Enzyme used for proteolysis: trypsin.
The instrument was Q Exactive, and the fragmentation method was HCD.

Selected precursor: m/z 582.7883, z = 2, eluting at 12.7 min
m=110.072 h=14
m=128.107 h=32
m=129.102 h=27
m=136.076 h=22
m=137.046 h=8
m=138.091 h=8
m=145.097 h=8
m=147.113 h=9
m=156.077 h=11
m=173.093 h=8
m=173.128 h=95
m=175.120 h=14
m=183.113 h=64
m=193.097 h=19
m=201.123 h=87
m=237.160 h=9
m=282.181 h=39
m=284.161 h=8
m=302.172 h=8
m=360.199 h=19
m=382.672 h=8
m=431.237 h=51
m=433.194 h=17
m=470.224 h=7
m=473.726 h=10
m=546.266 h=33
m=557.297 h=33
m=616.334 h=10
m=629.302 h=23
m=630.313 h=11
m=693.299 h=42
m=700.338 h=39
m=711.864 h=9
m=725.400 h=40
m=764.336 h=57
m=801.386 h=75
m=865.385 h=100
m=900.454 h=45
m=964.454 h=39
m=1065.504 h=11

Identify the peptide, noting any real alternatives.
1. VTVTAM[+15.9949]DAGQR, 0.99

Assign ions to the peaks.
  865.385 y8+
  173.128 a2+
  201.123 b2+
  801.386 y8-CH4SO+
  183.113 b2-H2O+
  764.336 y7+
  431.237 y4+
  900.454 y9-CH4SO+
  693.299 y6+
  964.454 y9+
  700.338 y7-CH4SO+
  282.181 b3-H2O+
  546.266 y5+
  629.302 y6-CH4SO+
  360.199 y3+
  433.194 y8++
  175.120 y1+
  1065.504 y10+
  473.726 y9-H2O++
  302.172 internal-TVT
  284.161 internal-TVT-H2O
  173.093 internal-TA
  145.097 internal-TA-CO
  382.672 y7++

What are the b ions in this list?
b2.